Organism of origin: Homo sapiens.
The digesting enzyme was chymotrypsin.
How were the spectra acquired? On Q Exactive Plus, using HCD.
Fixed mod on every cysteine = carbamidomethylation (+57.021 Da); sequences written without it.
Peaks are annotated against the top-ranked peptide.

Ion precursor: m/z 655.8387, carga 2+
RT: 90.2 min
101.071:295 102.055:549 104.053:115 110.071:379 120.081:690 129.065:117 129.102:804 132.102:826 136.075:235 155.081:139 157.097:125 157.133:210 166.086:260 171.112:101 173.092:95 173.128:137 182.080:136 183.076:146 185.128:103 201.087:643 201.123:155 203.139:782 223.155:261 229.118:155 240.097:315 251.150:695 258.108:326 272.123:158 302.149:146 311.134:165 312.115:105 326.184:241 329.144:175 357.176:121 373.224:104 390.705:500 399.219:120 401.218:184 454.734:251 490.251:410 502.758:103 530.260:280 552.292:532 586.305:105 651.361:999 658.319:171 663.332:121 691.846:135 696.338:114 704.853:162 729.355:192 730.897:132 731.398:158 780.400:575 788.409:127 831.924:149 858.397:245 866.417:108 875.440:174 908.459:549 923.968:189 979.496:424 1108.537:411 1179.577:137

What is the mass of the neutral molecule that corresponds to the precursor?
By the relation M = (m/z − 1.00728) × 2, M is 1309.663 Da.

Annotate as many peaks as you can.
ion	m/z
immonium Q	101.071
immonium E	102.055
immonium H	110.071
immonium F	120.081
y1	132.102
int PG	155.081
int AE-CO	173.092
int AE-H2O	183.076
y2-H2O	185.128
int AE	201.087
int VE-CO	201.123
y2	203.139
a2	223.155
int VE	229.118
int EQ-H2O	240.097
b2	251.150
int EQ	258.108
int AEA	272.123
int PGF	302.149
int EQA-H2O	311.134
b6++	326.184
int EQA	329.144
int VEQ	357.176
b7++	390.705
int PGFV	401.218
b8++	454.734
b9++	490.251
int PGFVE	530.260
b5	552.292
b6	651.361
int PGFVEQ	658.319
b7	780.400
b8	908.459
b9	979.496
b10	1108.537
b11	1179.577

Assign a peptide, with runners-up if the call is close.
* HLPGFVEQAEAL	99%

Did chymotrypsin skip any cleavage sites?
The count is 1, after F5.

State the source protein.
Peroxiredoxin-5, mitochondrial (PRDX5, P30044), residues 104 to 115.

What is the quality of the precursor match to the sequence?
From the calculated m/z, 655.8406, an error of -2.9 ppm follows.